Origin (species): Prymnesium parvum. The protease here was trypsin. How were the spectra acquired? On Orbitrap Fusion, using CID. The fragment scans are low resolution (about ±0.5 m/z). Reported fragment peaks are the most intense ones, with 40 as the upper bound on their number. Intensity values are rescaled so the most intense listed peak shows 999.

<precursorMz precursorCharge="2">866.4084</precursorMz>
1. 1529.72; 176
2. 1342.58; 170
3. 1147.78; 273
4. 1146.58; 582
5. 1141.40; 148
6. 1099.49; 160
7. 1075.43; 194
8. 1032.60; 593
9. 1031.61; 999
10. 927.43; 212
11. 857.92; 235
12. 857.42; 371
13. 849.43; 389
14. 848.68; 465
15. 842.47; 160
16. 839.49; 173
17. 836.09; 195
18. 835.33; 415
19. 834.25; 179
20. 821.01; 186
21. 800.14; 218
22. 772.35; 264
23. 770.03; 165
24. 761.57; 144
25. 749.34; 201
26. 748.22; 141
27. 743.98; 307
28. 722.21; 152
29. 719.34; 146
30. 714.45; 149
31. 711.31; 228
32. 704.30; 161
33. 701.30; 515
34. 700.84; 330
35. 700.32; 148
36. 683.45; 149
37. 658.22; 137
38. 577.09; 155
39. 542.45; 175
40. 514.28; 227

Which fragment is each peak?
y5 at 542.45, y9 at 1031.61, y10 +D at 1146.58, y12 +PV at 1342.58, y13++ +G at 700.84, y14++ +S at 743.98, y15++ +G at 772.35, b8 at 701.30, b11 +PYN at 1075.43, b8-H2O at 683.45, prec-H2O++ at 857.42, y9 13C at 1032.60

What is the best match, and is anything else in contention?
STGSGPVDPYNDPLANK 99%

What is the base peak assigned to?
For m/z 1031.61, the assignment is y9: the last 9 residues (PYNDPLANK), charge 1+.

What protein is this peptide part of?
PH domain-containing protein (AB1Y20_003211, A0AB34JA59), residues 376 to 392.